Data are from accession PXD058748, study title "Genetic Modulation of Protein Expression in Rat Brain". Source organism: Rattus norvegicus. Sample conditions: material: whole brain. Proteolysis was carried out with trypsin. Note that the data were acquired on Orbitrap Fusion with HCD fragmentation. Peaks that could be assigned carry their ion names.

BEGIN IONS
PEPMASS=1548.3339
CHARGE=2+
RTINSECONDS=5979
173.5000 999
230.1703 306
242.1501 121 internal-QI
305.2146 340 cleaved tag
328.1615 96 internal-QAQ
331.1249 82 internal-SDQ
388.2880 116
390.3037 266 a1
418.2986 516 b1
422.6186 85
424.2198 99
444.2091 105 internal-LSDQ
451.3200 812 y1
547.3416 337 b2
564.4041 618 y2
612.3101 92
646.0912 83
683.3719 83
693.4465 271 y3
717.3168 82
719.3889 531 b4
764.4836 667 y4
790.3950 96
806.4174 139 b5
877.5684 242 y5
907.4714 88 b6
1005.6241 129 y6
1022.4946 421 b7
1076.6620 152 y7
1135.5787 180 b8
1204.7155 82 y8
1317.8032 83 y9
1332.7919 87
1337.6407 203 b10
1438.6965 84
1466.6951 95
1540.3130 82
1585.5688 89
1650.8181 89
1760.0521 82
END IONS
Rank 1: [+304.2071]-LEGDSTDLSDQIAELQAQIAELK[+304.2071] (prob. 0.99)
Elemental formula: C121[13C]14H225N29[15N]4O48
Theoretical neutral mass: 3094.6531 Da
Mass error: +0.1 ppm
Intensity explained: 71%
Backbone bonds with an ion: 17 of 22
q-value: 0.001
Source protein: Myosin-9 (Myh9, Q62812)
Protein positions: 1053-1075
Species: Rattus norvegicus
Precursor neutral mass: 3094.653 Da
Order not fixed by the main ion series: G3-D4, S9-D10, Q11-E14